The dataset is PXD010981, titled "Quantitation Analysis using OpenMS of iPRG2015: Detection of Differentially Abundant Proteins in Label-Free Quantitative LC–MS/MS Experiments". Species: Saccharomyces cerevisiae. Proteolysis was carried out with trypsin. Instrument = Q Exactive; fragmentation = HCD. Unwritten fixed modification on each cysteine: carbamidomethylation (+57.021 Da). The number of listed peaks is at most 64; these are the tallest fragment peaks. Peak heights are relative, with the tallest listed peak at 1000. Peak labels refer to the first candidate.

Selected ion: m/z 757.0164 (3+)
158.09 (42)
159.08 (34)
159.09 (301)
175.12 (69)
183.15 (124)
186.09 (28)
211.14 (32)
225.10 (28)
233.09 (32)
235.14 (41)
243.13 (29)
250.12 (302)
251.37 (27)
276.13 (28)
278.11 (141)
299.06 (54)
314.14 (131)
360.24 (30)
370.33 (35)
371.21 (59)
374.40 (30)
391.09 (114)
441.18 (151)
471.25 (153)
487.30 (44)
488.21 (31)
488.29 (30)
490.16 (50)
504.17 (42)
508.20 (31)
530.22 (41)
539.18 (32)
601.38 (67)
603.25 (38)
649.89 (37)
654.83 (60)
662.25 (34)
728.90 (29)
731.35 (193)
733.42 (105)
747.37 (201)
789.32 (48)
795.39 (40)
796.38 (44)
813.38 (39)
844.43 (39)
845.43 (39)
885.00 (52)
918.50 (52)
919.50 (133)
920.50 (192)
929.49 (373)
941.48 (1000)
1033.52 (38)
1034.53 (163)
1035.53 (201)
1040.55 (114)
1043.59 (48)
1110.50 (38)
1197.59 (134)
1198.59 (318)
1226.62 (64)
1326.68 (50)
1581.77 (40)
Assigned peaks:
371.21	y3 +SHK
731.35	y6 +CSI
844.43	y7 +I
941.48	y8 +P
471.25	y8^2+
1040.55	y9 +V
1226.62	y10 +W
278.11	b2 +NY
441.18	b3 +Y
250.12	a2
391.09	int. CDD
490.16	int. VCDD
504.17	int. CDDL
530.22	int. DDLW
159.09	immonium W
845.43	y7 isotope
First choice: NYYVCDDLWVPICSISHK
Estimated confidence: 0.90
Mods: only the fixed ones | Calculated monoisotopic mass: 2268.0344 Da | Precursor error: -3.1 ppm | Matched intensity: 44% | Source protein: Uncharacterized protein YMR178W (YMR178W, Q03219) | Position in protein: 134-151 | Species: Saccharomyces cerevisiae